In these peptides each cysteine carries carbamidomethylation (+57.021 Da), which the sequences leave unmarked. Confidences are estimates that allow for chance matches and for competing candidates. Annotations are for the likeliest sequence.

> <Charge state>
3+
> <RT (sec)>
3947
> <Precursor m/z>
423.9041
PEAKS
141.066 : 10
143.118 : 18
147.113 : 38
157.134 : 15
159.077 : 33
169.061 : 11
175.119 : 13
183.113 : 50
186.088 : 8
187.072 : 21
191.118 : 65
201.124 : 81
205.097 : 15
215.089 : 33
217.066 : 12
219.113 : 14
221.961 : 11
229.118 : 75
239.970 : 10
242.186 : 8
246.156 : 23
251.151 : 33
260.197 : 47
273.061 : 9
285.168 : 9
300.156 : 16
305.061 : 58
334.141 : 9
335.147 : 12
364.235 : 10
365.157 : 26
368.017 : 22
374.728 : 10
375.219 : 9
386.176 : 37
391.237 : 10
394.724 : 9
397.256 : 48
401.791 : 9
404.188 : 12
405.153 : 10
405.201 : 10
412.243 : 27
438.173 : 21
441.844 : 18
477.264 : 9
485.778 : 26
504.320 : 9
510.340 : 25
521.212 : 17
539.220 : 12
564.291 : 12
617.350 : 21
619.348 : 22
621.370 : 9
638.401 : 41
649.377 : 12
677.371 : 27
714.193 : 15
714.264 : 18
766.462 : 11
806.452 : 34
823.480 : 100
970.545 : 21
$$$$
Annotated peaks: 147.113 = y1, 159.077 = internal DA-CO, 186.088 = internal GQ, 187.072 = internal DA, 191.118 = internal AF-CO, 201.124 = a2, 205.097 = internal FG, 219.113 = internal AF, 229.118 = b2, 242.186 = y2-H2O, 251.151 = internal LH, 260.197 = y2, 300.156 = b3, 334.141 = internal DAF, 364.235 = internal LHL, 375.219 = y6-NH3(2+), 397.256 = y3, 412.243 = y7(2+), 477.264 = y8-NH3(2+), 485.778 = y8(2+), 510.340 = y4, 621.370 = y5-NH3, 638.401 = y5, 766.462 = y6, 806.452 = y7-NH3, 823.480 = y7, 970.545 = y8
Best match: LDAFGQQLHLK
Posterior probability: 99%
Competing matches: none close
Modifications: none
Precursor mass error: +2.2 ppm
Explained intensity: 56%
Backbone bonds with an ion: 9 of 10
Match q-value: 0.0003
Protein's organism: Mus musculus
Observed mass: 1268.690 Da

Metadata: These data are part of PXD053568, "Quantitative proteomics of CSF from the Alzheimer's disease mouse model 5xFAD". This one is from Mus musculus. Experimental condition: material: cerebrospinal fluid. Digestion: trypsin. The mass spectrometer used was Q Exactive HF, with HCD as the fragmentation method.